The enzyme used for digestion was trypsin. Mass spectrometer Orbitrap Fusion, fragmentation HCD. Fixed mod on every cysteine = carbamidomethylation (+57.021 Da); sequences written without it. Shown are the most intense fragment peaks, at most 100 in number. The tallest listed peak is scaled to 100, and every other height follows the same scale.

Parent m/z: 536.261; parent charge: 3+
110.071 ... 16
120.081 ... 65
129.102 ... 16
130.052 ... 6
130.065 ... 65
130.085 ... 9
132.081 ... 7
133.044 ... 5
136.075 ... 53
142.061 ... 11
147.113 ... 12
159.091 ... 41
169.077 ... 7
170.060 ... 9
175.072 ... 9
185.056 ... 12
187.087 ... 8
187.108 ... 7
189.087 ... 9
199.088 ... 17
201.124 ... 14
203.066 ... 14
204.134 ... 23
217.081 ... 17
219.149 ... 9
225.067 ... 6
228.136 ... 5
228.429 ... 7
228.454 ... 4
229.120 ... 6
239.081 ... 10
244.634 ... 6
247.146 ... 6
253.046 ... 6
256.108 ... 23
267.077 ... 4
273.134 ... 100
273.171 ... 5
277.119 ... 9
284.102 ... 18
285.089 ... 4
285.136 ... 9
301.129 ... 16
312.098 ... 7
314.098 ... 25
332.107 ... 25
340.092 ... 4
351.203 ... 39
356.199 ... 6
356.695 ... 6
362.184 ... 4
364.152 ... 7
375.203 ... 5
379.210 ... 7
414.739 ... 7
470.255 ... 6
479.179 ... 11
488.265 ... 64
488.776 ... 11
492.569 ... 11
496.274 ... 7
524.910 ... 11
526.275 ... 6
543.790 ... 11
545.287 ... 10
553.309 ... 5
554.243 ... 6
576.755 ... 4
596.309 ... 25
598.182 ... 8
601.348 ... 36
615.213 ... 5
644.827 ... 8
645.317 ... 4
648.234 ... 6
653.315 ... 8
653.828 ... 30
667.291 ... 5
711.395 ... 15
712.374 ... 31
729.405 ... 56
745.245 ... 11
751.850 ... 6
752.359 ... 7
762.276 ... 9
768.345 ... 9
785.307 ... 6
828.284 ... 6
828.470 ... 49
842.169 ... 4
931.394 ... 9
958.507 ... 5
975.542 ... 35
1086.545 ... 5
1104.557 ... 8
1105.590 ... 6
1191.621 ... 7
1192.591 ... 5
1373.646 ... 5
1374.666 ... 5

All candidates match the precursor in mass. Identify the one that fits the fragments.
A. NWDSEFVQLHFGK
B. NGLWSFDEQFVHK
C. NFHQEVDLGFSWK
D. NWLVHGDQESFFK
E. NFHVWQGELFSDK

(A)

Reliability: confident, 99%
Fragment ions:
147.113  y1
204.134  y2
351.203  y3
488.265  y4
244.634  y4^2
601.348  y5
729.405  y6
828.470  y7
414.739  y7^2
975.542  y8
1191.621  y10
596.309  y10^2
653.828  y11^2
301.129  b2
129.102  y1-H2O
130.085  y1-NH3
187.108  y2-NH3
712.374  y6-NH3
356.695  y6-NH3^2
958.507  y8-NH3
543.790  y9-H2O^2
644.827  y11-H2O^2
645.317  y11-NH3^2
284.102  b2-NH3
615.213  b5-NH3
762.276  b6-NH3
273.134  a2
175.072  DS-CO internal
185.056  DS-H2O internal
189.087  SE-CO internal
203.066  DS internal
217.081  SE internal
219.149  FV-CO internal
228.136  VQ internal
247.146  FV internal
277.119  EF internal
285.136  HF internal
314.098  DSE-H2O internal
332.107  DSE internal
364.152  SEF internal
375.203  FVQ internal
379.210  QLH internal
479.179  DSEF internal
526.275  QLHF internal
110.071  Imm-H
120.081  Imm-F
159.091  Imm-W